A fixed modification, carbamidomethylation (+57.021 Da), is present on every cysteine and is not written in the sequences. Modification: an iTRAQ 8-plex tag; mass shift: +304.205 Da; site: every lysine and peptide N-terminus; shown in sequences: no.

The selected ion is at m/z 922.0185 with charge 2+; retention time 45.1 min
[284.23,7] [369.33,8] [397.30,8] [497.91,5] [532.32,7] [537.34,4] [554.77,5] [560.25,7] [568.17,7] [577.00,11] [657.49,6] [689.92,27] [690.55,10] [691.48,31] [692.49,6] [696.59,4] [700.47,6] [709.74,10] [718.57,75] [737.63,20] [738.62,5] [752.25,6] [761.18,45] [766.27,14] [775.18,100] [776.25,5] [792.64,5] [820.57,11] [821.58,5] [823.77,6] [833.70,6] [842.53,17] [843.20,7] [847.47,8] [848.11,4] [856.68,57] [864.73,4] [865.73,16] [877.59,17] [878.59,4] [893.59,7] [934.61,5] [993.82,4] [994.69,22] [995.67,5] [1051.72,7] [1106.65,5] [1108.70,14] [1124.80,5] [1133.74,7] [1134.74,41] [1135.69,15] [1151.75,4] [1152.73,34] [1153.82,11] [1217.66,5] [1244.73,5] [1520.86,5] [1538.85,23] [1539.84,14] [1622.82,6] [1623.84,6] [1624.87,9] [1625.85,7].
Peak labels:
691.48  y6
792.64  y7
1106.65  y10
737.63  b1
865.73  b2
994.69  b3
1051.72  b4
1152.73  b5
577.00  b5++
689.92  b7++
718.57  b8++
775.18  b9++
856.68  b10++
1134.74  b5-H2O
766.27  b9-H2O++
1124.80  a5
709.74  a1 or b8-H2O++
692.49  y6 isotope
738.62  b1 isotope
995.67  b3 isotope
1135.69  b5-H2O isotope
1153.82  b5 isotope
ID: KQEGTPEGLYL, confident, 99%
PTMs: only the fixed ones
Formula: C69[13C]14H135N19[15N]2O25
Calculated mass: 1842.0348 Da
Precursor error: -6.7 ppm
Explained intensity: 60%
Bond coverage: 9 of 10
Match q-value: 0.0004
Protein: 26S proteasome regulatory subunit 4 (Psmc1, P62193)
Observed mass: 1842.022 Da
Residues whose order the peaks leave open: P6-E7

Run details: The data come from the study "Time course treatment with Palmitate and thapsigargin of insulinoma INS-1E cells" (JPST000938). The biological material was derived from Rattus rattus. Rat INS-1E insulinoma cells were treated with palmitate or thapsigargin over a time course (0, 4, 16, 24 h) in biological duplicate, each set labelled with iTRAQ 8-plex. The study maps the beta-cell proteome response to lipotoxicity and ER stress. Sample conditions: material: INS-1E insulinoma cells; strain: INS-1E. Enzyme used for proteolysis: trypsin. MS2 spectra: CID, acquired on LTQ Orbitrap Velos. Expect fragment mass errors of up to 0.5 m/z.